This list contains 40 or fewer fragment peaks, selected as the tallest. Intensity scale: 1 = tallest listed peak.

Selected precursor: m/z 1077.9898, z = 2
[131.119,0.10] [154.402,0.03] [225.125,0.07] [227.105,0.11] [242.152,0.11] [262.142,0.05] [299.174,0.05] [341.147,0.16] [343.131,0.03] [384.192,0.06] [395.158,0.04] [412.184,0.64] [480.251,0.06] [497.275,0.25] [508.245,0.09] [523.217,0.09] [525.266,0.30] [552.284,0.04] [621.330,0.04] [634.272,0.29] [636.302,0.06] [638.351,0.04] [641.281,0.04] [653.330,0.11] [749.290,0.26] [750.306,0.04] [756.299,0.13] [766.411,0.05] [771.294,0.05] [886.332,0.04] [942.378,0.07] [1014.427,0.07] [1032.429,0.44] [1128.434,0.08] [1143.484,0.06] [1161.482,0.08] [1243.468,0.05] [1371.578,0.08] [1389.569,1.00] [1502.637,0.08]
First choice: LQPENAIPMEPWN(deam)GEADDK
Certainty: strong, 90%
Elemental formula: C93H139N23O34S; Share of listed intensity explained: 75%; Cleavages seen: 8 of 18; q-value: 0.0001; Measured neutral mass: 2153.965 Da
Ion assignments: 225.125 is b(2)-NH3, 227.105 is int(PE), 242.152 is b(2), 262.142 is y(2), 299.174 is int(NAI), 341.147 is int(PEN), 412.184 is int(PENA), 525.266 is int(PENAI), 634.272 is y(6), 636.302 is b(6)-NH3, 641.281 is int(PMEPW), 653.330 is b(6), 749.290 is y(7), 766.411 is b(7), 1014.427 is y(9)-H2O, 1032.429 is y(9), 1143.484 is y(10)-H2O, 1161.482 is y(10), 1371.578 is y(12)-H2O, 1389.569 is y(12), 1502.637 is y(13)

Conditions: Biological source: Saccharomyces cerevisiae. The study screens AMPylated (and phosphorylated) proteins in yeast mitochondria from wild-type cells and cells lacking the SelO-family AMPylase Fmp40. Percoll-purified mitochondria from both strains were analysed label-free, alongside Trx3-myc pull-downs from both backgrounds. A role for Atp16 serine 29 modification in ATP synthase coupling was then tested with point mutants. Conditions of this sample: material: mitochondria; genotype: wild type; method: Orbitrap Exploris 480, DDA positive mode. Protein cleavage by trypsin. Fragmentation method: HCD.